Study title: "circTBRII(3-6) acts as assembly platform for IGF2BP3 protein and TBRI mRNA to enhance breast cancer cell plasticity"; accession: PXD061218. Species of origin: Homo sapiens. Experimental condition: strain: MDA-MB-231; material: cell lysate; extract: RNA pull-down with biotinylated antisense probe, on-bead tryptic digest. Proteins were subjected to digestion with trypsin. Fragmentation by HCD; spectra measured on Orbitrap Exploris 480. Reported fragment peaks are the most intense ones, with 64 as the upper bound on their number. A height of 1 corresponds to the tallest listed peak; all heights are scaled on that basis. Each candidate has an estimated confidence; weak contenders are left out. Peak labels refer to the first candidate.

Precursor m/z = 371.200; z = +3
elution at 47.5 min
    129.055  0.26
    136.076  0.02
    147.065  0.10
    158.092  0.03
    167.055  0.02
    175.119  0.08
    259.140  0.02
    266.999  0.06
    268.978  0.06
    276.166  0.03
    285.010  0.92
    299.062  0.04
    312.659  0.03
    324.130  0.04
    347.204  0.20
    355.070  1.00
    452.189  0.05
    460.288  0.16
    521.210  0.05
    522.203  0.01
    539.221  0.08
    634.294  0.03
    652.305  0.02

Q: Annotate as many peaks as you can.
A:
- y_3, 347.204
- y_4, 460.288
- y_1, 175.119
- b_5, 539.221
- b_5-18, 521.210
- b_4, 452.189
- b_3, 324.130
- y_2, 276.166
- b_6-18, 634.294
- y_1-17, 158.092
- y_2-17, 259.140
- b_6, 652.305

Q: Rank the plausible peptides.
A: {"DAHQSLLATR": "high"}

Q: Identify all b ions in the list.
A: b3, b4, b5 and b6.

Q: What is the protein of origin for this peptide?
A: Pyruvate carboxylase, mitochondrial (PC, P11498), residues 572 to 581.

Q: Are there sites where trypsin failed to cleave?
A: No site was missed.